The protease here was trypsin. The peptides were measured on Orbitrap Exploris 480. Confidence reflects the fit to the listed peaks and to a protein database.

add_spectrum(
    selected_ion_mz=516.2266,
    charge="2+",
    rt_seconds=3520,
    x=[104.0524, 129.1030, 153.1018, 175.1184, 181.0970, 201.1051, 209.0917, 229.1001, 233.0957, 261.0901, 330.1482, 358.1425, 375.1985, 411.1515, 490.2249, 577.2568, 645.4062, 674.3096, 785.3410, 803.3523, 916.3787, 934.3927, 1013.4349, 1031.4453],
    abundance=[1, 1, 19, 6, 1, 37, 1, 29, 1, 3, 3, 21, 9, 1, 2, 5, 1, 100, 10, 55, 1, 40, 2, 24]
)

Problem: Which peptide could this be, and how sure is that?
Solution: PMEPSDAER (confidence 0.99)

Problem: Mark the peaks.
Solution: y1 = 175.12; y3 = 375.20; y4 = 490.22; y5 = 577.26; y6 = 674.31; y7 = 803.35; y8 = 934.39; b2 = 229.10; b3 = 358.14; y7-H2O = 785.34; y8-H2O = 916.38; a2 = 201.11; a3 = 330.15; parent = 1031.45; ME-CO internal = 233.10; ME internal = 261.09; Imm-M = 104.05